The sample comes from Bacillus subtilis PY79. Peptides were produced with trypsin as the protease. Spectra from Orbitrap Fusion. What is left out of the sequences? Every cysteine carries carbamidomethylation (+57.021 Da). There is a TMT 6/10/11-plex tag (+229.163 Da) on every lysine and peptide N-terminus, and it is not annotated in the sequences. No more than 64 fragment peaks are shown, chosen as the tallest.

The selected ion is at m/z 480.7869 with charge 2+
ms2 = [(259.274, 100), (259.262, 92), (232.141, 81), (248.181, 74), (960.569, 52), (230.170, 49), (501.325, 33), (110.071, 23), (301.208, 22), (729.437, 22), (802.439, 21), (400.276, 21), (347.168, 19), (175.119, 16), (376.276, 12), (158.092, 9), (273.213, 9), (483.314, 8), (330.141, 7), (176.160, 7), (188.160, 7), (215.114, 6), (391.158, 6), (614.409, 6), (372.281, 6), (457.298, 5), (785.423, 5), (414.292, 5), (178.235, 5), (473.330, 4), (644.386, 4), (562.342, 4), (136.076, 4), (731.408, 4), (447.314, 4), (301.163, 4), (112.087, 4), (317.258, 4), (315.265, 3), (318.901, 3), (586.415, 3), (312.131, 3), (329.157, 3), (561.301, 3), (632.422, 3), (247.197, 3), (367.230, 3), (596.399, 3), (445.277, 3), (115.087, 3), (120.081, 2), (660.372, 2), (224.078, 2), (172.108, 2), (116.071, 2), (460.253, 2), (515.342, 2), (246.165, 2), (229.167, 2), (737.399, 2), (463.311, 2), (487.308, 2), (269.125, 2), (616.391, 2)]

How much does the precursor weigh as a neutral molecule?
959.559 Da, calculated as (m/z − 1.00728) × 2.

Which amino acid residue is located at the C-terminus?
Arginine, i.e. R.

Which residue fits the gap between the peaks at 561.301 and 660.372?
The gap comes to 99.071. The residue that fits is valine (V), residue mass 99.068.

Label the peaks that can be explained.
175.119 y(1) +R, 232.141 y(2) +G, 347.168 y(3) +N(+0.98), 460.253 y(4) +I, 561.301 y(5) +T, 660.372 y(6) +V, 301.208 b(1) +A, 400.276 b(2) +V, 501.325 b(3) +T, 614.409 b(4) +I, 729.437 b(5) +N(+0.98), 158.092 y(1)-17, 215.114 y(2)-17, 329.157 y(3)-18, 330.141 y(3)-17, 483.314 b(3)-18, 596.399 b(4)-18, 273.213 a(1), 372.281 a(2), 473.330 a(3), 586.415 a(4), 960.569 precursor, 112.087 R-17 immonium, 230.170 cleaved tag

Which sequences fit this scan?
AVTIN(+0.98)GR, almost certain

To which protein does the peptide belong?
Putative Rieske 2Fe-2S iron-sulfur protein YhfW (yhfW, O07622), residues 438 to 444.

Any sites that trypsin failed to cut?
It has none.